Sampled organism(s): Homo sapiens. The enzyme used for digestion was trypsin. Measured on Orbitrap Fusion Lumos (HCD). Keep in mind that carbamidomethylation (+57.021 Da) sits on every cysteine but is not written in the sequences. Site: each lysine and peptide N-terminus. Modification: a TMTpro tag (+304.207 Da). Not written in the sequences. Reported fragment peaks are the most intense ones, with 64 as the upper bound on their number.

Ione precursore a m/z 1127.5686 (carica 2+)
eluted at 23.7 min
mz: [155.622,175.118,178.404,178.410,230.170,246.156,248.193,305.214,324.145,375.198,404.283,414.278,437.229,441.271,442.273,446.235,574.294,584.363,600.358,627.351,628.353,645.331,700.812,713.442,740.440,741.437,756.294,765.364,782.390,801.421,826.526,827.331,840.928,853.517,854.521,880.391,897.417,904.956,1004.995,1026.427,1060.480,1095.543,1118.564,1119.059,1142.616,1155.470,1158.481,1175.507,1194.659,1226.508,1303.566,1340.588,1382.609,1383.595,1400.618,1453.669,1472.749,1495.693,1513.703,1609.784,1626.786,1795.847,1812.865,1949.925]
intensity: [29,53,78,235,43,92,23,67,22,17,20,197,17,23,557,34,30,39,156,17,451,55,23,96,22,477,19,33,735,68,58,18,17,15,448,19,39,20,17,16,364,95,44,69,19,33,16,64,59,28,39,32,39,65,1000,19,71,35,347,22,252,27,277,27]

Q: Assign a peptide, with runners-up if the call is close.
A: HWILPQDYDHAQAEAR (prob. 99%)

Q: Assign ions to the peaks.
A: y1 (175.118) | y2 (246.156) | y3 (375.198) | y4 (446.235) | y5 (574.294) | y6 (645.331) | y7 (782.390) | y8 (897.417) | y9 (1060.480) | y10 (1175.507) | y11 (1303.566) | y12 (1400.618) | y12^2 (700.812) | y13 (1513.703) | y14 (1626.786) | y15 (1812.865) | b1 (442.273) | b2 (628.353) | b3 (741.437) | b4 (854.521) | b7 (1194.659) | b9 (1472.749) | b11^2 (840.928) | b12^2 (904.956) | b14^2 (1004.995) | y7-NH3 (765.364) | y8-NH3 (880.391) | y10-NH3 (1158.481) | y12-H2O (1382.609) | y12-NH3 (1383.595) | y13-H2O (1495.693) | y15-NH3 (1795.847) | a1 (414.278) | a2 (600.358) | a3 (713.442) | a4 (826.526) | parent-H2O^2 (1118.564) | parent-NH3^2 (1119.059) | internal-PQDYDH (756.294) | tag ion (305.214)

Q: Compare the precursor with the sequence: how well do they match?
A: Since the calculated m/z is 1127.5699, the error works out to -1.1 ppm.

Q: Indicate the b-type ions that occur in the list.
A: b1, b2, b3, b4, b7, b9, b11, b12 and b14.

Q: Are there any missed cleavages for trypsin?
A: None present.